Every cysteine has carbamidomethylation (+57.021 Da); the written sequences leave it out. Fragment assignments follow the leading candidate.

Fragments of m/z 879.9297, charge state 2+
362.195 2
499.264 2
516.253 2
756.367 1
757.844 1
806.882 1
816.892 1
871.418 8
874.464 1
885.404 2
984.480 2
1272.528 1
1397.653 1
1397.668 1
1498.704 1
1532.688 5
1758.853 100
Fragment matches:
mz,ion
499.264,y4
516.253,b4
756.367,y6
757.844,y12-H2O++
806.882,b13++
871.418,p-NH3++
874.464,b7
885.404,y7
984.480,y8
1397.653,b11
1498.704,b12
1532.688,y12
1758.853,p
Peptide call: LICEMKVEEQHTNK
How sure: 0.99
Mods: only the fixed ones | Error: +0.5 ppm | Intensity explained: 96% | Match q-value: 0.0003 | Protein match: Acyl-coenzyme A thioesterase 13 (Acot13, Q9CQR4) | Protein positions: 38-51 | Species: Mus musculus | Observed mass: 1757.845 Da

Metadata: The specimen is from Mus musculus. Conditions of this sample: material: sperm from caudal epididymis; time: 8 weeks old; multiplexed genotypes: Tmem232 knockout and wild type. Enzyme used for proteolysis: trypsin. Mass spectrometer: timsTOF Pro. Multiply charged fragments may be listed at their singly charged m/z, since the data were charge-deconvoluted.